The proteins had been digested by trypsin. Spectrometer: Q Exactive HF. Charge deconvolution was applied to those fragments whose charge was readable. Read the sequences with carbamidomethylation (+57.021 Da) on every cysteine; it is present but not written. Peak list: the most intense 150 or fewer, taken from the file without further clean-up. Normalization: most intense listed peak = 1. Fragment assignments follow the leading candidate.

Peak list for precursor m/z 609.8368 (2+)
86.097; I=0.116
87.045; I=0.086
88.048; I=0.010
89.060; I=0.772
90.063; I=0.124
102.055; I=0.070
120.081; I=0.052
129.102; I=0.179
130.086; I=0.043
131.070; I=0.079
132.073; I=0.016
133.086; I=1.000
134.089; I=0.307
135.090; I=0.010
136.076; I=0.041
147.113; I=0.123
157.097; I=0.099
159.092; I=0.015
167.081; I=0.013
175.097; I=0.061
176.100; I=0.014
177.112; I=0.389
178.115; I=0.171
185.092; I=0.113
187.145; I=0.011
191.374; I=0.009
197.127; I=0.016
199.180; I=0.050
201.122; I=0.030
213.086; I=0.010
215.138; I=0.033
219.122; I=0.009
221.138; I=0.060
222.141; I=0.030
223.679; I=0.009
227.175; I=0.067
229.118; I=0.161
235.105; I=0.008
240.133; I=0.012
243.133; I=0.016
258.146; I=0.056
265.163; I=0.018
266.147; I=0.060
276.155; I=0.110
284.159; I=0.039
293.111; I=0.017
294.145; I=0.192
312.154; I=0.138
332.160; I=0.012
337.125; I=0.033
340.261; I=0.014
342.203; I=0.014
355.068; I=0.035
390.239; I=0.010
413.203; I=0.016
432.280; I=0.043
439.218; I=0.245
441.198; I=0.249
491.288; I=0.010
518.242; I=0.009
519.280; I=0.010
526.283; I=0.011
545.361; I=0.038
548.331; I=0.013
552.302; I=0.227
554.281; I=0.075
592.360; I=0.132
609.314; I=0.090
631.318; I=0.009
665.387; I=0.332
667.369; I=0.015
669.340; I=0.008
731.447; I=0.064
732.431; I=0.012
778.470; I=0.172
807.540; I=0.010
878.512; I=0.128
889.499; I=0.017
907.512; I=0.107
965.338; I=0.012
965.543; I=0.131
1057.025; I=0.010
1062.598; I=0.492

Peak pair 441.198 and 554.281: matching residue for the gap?
Here the gap is 113.083, a match for leucine or isoleucine (L/I) with its residue mass of 113.084.

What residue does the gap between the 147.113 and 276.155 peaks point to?
The spacing comes out at 129.042. That corresponds to glutamate (E), residue mass 129.043.

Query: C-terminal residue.
Lysine (K)

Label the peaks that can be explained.
Imm-L/I 86.097, Imm-E 102.055, y1-H2O+ 129.102, y1-NH3+ 130.086, Imm-Y 136.076, y1+ 147.113, a2+ 185.092, b2+ 213.086, y2-H2O+ 258.146, y2+ 276.155, a3+ 284.159, b3-H2O+ 294.145, b3+ 312.154, internal III 340.261, internal VEI 342.203, internal IIY 390.239, a4+ 413.203, y3+ 439.218, b4+ 441.198, internal IIYE 519.280, a5+ 526.283, y4+ 552.302, b5+ 554.281, y5+ 665.387, b6+ 667.369, y6+ 778.470, y7-H2O+ 889.499, y7+ 907.512

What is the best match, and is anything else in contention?
[Gln->pyro-Glu]-QTVEIIIYEK, 99%

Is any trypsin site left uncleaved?
No.